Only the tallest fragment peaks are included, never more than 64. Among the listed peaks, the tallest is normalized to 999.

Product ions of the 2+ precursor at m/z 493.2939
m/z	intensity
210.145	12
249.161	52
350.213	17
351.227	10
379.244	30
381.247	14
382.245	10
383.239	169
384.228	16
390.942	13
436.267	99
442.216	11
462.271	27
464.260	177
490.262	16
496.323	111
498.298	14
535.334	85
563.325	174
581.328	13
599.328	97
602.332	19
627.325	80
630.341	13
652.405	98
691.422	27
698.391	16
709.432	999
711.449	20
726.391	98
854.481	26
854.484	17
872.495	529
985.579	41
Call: IYGGVLHVK (99%)
Mods: none
Formula: C47H76N12O11
Theoretical neutral mass: 984.5757 Da
Mass error: -2.4 ppm
Matched intensity: 65%
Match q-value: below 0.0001
From protein: Uncharacterized protein (Amuc_2133, B2UPR4)
Protein's organism: Akkermansia muciniphila
Neutral mass: 984.573 Da
Annotation:
- 249.161: a2+
- 383.239: y3+
- 462.271: a5+
- 490.262: b5+
- 496.323: y4+
- 652.405: y6+
- 709.432: y7+
- 872.495: y8+
- 985.579: precursor+

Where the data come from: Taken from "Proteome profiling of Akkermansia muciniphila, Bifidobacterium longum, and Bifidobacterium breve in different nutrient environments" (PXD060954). Taxon: Akkermansia muciniphila ATCC BAA-835. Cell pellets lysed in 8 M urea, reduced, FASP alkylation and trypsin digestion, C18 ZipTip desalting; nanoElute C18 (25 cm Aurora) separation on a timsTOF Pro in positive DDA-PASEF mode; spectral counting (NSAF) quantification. Conditions of this sample: strain: ATCC BAA-835; treatment: monoculture; medium: BHI base medium; material: cell pellet; time: 24 h. The digestion used trypsin. Instrument for these spectra: timsTOF Pro.